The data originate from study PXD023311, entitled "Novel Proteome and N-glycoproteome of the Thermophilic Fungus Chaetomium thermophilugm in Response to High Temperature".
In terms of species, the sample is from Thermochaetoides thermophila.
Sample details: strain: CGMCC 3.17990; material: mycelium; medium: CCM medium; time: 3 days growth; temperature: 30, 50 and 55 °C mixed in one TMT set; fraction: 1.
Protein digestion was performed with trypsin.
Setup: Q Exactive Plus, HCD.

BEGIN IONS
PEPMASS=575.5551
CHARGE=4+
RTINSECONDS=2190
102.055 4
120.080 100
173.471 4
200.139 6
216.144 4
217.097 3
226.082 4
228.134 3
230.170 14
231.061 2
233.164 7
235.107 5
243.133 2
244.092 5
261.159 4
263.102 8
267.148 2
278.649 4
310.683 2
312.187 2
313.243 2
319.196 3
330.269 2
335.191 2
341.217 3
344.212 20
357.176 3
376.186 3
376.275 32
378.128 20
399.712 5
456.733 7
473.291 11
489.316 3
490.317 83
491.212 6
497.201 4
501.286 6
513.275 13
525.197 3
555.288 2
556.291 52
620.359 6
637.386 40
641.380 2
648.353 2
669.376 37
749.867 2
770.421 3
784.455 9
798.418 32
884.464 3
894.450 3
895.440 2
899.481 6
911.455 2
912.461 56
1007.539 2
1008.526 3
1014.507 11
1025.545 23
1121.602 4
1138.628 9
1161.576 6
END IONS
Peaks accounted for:
ion	m/z
y1+	376.28
y2+	490.32
y3+	637.39
y3++	319.20
y4+	784.46
y5+	899.48
y6+	1014.51
y7+	1161.58
b1+	344.21
b3+	556.29
b4+	669.38
b5+	798.42
b6+	912.46
b7+	1025.55
b8+	1138.63
y2-NH3+	473.29
y3-NH3+	620.36
y3-NH3++	310.68
b6-H2O+	894.45
b6-NH3+	895.44
b7-H2O+	1007.54
b7-NH3+	1008.53
b8-NH3+	1121.60
a4+	641.38
a5+	770.42
a6+	884.46
int NL-CO	200.14
int EN-H2O	226.08
int NL	228.13
int DD	231.06
int LF-CO	233.16
int FD-CO	235.11
int LE	243.13
int EN	244.09
int LF	261.16
int FD	263.10
int NLL	341.22
int LEN	357.18
int LFD	376.19
int FDD	378.13
int LFDD	491.21
int FDDF	525.20
Imm-E	102.06
Imm-F	120.08
cleaved tag	230.17
Top candidate: (tmt)-NPDLENLLFDDFFNK(tmt)
Reliability: very strong
Mods: a TMT 6/10/11-plex tag on the N-terminus and a TMT 6/10/11-plex tag on K15 | Elemental formula: C101[13C]8H161N21[15N]2O31 | Theoretical neutral mass: 2298.1938 Da | Mass error: -1.1 ppm | Explained intensity: 90% | Protein's organism: Chaetomium thermophilum | Order taken from the database: P2-D3